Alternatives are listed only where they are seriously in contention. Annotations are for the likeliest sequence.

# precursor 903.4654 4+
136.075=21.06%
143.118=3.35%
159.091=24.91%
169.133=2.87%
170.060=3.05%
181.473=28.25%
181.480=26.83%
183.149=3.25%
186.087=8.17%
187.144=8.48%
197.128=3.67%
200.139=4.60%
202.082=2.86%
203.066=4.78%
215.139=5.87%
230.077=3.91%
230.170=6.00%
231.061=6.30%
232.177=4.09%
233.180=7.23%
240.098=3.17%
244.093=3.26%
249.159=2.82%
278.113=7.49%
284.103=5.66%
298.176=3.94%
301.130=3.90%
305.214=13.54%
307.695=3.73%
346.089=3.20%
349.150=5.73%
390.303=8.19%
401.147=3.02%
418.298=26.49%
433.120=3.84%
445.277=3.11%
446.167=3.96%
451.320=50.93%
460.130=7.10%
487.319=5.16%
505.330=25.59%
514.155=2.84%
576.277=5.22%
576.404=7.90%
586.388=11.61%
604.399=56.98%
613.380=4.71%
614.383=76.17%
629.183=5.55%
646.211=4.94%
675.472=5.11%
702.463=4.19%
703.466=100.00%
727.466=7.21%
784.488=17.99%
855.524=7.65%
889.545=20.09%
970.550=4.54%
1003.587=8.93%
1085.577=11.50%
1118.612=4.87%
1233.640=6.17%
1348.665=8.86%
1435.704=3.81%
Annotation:
| m/z | ion |
|---|---|
| 451.320 | y(1) +K(+304.21) |
| 614.383 | y(2) +Y |
| 307.695 | y(2)^2 |
| 727.466 | y(3) +I |
| 784.488 | y(4) +G |
| 855.524 | y(5) +A |
| 970.550 | y(6) +D |
| 1085.577 | y(7) +D |
| 418.298 | b(1) +(+304.21)-I |
| 505.330 | b(2) +S |
| 604.399 | b(3) +V |
| 703.466 | b(4) +V |
| 889.545 | b(5) +W |
| 1003.587 | b(6) +N |
| 1118.612 | b(7) +D |
| 1233.640 | b(8) +D |
| 1348.665 | b(9) +D |
| 1435.704 | b(10) +S |
| 487.319 | b(2)-H2O |
| 586.388 | b(3)-H2O |
| 390.303 | a(1) |
| 576.404 | a(3) |
| 675.472 | a(4) |
| 186.087 | internal NA |
| 187.144 | internal TL-CO |
| 197.128 | internal TL-H2O |
| 202.082 | internal ND-CO |
| 203.066 | internal DS |
| 215.139 | internal TL |
| 230.077 | internal ND |
| 231.061 | internal DD |
| 244.093 | internal DAG |
| 278.113 | internal YN |
| 301.130 | internal WN |
| 346.089 | internal DDD |
| 349.150 | internal YNA |
| 433.120 | internal DDDS |
| 460.130 | internal NDDD |
| 136.075 | imm Y |
| 159.091 | imm W |
| 305.214 | whole tag |
Interpretation: (+304.21)-ISVVWNDDDSSTLTIYNANIDDAGIYK(+304.21)
Certainty: 0.99
Competing matches: none in contention
PTMs: a TMTpro tag on the N-terminus and a TMTpro tag on K27
Molecular formula: C148[13C]14H250N34[15N]4O54
Monoisotopic mass: 3609.8336 Da
Share of listed intensity explained: 81%
Cleavages seen: 17 of 26
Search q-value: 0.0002
From protein: Neural cell adhesion molecule 1 (Ncam1, P13595)
Position in protein: 69-95
Order not fixed by the main ion series: S11-I20

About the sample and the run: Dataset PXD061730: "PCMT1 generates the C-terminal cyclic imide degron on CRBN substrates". Species listed for the study: Homo sapiens and Mus musculus. Sample conditions: run type: fraction series; material: hippocampus; tmt channels: wild type and Crbn knockout mice (4 each); fraction: 10. The protein sample was treated with trypsin for digestion. MS2 spectra: HCD, acquired on Orbitrap Eclipse.